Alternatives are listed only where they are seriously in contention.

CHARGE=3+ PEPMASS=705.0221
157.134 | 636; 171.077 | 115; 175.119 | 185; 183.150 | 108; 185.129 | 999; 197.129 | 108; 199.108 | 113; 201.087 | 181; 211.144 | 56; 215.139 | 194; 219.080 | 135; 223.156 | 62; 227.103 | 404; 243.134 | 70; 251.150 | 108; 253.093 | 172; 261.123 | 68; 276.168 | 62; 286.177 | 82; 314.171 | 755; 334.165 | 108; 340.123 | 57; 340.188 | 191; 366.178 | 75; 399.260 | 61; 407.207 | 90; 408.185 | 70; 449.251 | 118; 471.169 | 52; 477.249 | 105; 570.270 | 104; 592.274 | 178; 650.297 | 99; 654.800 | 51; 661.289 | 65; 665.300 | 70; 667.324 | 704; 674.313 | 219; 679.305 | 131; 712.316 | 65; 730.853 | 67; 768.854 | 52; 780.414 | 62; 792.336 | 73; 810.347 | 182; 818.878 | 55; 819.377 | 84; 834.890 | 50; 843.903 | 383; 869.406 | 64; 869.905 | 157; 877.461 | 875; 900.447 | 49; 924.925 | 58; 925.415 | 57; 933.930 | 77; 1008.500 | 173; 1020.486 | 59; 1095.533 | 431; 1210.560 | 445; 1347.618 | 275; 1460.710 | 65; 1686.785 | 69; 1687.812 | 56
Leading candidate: LAEIPELHDSMPLPYMTR 99%
Modifications: none; Elemental formula: C94H149N23O28S2; Precursor mass error: +2.9 ppm; Share of listed intensity explained: 85%; Measured neutral mass: 2112.044 Da
Peak annotations: a2 = 157.134, y1 = 175.119, int IP-CO = 183.150, b2 = 185.129, int PE-CO = 199.108, int AE = 201.087, int IP = 211.144, int EI-CO = 215.139, int SM = 219.080, int LH-CO = 223.156, int PE = 227.103, int EI = 243.134, int LH = 251.150, int HD = 253.093, int PY = 261.123, y2 = 276.168, a3 = 286.177, b3 = 314.171, y5(2+) = 334.165, int HDS = 340.123, int EIP = 340.188, int LHD = 366.178, y3 = 407.207, int HDSM = 471.169, int PELH = 477.249, y4 = 570.270, int PELHD = 592.274, y5-NH3 = 650.297, y5 = 667.324, y11(2+) = 674.313, int PELHDS = 679.305, y12(2+) = 730.853, y6 = 780.414, y14-H2O(2+) = 834.890, y14(2+) = 843.903, y7 = 877.461, y15(2+) = 900.447, y8 = 1008.500, y9 = 1095.533, y10 = 1210.560, y11 = 1347.618, y12 = 1460.710, y14 = 1686.785

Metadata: Species in the dataset: Caenorhabditis elegans and Homo sapiens. The protease here was trypsin. For these measurements the instrument was Q Exactive HF and fragmentation was done by HCD.